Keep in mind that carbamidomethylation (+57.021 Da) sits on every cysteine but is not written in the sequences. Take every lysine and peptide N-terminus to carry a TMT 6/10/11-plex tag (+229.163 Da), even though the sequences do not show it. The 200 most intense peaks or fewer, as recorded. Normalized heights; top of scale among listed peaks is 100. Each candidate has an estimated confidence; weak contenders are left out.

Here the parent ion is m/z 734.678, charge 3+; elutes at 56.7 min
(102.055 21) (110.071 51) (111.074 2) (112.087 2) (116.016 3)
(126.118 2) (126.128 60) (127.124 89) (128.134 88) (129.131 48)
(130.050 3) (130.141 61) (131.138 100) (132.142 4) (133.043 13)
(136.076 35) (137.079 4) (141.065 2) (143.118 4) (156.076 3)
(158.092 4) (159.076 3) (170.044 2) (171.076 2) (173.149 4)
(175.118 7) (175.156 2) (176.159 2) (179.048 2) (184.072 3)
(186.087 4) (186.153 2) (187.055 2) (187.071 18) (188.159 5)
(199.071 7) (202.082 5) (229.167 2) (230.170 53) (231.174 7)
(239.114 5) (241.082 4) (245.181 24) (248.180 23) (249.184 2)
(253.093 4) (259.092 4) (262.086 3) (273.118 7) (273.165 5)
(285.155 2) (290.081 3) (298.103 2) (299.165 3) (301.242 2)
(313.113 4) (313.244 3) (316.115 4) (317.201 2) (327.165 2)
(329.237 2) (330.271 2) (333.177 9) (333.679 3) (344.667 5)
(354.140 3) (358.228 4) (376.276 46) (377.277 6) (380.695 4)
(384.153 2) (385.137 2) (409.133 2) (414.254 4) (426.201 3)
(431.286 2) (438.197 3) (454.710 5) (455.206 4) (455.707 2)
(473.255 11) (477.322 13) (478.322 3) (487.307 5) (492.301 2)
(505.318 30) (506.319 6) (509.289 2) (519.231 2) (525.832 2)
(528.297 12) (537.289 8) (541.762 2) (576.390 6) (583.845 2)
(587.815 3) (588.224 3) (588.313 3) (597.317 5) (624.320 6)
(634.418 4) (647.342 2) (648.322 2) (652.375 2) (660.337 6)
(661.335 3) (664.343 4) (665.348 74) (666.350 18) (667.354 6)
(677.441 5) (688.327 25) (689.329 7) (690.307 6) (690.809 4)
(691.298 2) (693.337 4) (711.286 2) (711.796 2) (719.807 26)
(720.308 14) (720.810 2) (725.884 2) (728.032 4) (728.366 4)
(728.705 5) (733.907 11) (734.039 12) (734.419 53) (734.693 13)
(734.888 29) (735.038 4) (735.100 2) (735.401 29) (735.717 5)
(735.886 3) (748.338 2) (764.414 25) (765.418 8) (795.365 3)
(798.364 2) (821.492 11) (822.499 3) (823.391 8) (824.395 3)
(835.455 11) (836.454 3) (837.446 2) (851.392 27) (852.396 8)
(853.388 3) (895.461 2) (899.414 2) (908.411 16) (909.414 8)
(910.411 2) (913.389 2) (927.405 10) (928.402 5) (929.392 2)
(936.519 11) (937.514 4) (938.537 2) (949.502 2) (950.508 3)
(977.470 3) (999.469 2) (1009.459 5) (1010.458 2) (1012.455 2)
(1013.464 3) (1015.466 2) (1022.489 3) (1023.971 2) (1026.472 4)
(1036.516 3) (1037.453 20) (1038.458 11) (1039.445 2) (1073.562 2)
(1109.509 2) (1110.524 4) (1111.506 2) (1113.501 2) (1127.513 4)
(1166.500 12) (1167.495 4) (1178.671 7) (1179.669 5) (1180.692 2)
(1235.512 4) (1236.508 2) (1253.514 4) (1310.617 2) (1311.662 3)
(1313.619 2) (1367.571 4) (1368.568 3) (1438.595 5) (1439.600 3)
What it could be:
#1 PSNCYGEESNAVCEK (99%)
Modified residues: only the fixed ones | Molecular formula: C85[13C]8H146N22[15N]2O33S2 | Bonds covered: 13 of 14 | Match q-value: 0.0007 | Organism: Bos taurus
Ions assigned: 102.055 = E immonium, 126.118 = tag reporter, 126.128 = tag reporter, 127.124 = tag reporter, 128.134 = tag reporter, 129.131 = tag reporter, 130.141 = tag reporter, 131.138 = tag reporter, 132.142 = tag reporter 13C, 133.043 = C(cam) immonium, 136.076 = Y immonium, 137.079 = Y immonium 13C, 158.092 = int NA-CO, 159.076 = int GE-CO, 184.072 = int SN-H2O, 186.087 = int NA, 187.071 = int GE, 202.082 = int SN, 230.170 = intact tag, 231.174 = intact tag 13C, 241.082 = int EE-H2O, 259.092 = int EE, 262.086 = int CE-CO, 273.118 = int SNA, 285.155 = int NAV, 290.081 = int CE, 298.103 = int GEE-H2O, 316.115 = int GEE, 333.177 = y3 2+, 333.679 = y3 2+ 13C, 376.276 = y1, 377.277 = y1 13C, 414.254 = b2, 487.307 = y2-H2O, 505.318 = y2, 506.319 = y2 13C, 528.297 = b3, 647.342 = y3-H2O, 648.322 = y3-NH3, 660.337 = a4, 661.335 = a4 13C, 665.348 = y3, 666.350 = y3 13C, 667.354 = y3 13C2, 688.327 = b4, 689.329 = b4 13C, 764.414 = y4, 765.418 = y4 13C, 823.391 = a5, 824.395 = a5 13C, 835.455 = y5, 836.454 = y5 13C, 851.392 = b5, 852.396 = b5 13C, 908.411 = b6, 909.414 = b6 13C, 910.411 = b6 13C2, 929.392 = y14-H2O 2+, 949.502 = y6, 950.508 = y6 13C, 1009.459 = a7, 1010.458 = a7 13C, 1037.453 = b7, 1038.458 = b7 13C, 1166.500 = b8, 1167.495 = b8 13C, 1235.512 = b9-H2O, 1236.508 = b9-H2O 13C, 1367.571 = b10, 1368.568 = b10 13C, 1438.595 = b11, 1439.600 = b11 13C

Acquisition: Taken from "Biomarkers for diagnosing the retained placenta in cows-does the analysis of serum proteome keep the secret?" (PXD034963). The sample originates from Bos taurus. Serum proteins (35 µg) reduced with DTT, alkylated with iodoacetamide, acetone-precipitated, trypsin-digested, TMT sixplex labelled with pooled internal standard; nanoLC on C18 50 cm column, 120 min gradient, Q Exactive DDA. The protease here was trypsin. What were the spectra measured on? Q Exactive.